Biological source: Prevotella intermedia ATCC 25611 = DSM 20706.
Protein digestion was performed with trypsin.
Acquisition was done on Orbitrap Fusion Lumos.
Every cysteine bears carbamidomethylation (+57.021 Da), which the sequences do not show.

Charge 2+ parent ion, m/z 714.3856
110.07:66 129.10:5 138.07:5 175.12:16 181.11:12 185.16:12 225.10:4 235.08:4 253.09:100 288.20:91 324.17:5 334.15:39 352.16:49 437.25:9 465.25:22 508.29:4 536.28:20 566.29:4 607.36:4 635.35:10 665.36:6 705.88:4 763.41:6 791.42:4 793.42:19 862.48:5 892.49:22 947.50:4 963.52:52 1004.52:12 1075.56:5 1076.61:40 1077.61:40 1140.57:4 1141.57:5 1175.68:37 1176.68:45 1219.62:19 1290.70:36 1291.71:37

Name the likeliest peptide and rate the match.
HDVIAVQVYDIR, probability 99%

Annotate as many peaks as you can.
110.07 Imm-H
175.12 y1+
225.10 a2+
235.08 b2-H2O+
253.09 b2+
288.20 y2+
324.17 a3+
334.15 b3-H2O+
352.16 b3+
437.25 a4+
465.25 b4+
508.29 a5+
536.28 b5+
566.29 y4+
607.36 a6+
635.35 b6+
665.36 y5+
763.41 b7+
793.42 y6+
862.48 b8+
892.49 y7+
963.52 y8+
1076.61 y9+
1077.61 y9+ isotope
1140.57 b10+
1141.57 b10+ isotope
1175.68 y10+
1176.68 y10+ isotope
1290.70 y11+
1291.71 y11+ isotope

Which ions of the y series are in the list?
y1, y2, y4, y5, y6, y7, y8, y9, y10 and y11.

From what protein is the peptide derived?
DUF58 domain-containing protein (CLI71_06085, A0A2A6EFJ0), residues 201 to 212; the same sequence is also encoded elsewhere (other genes: 5).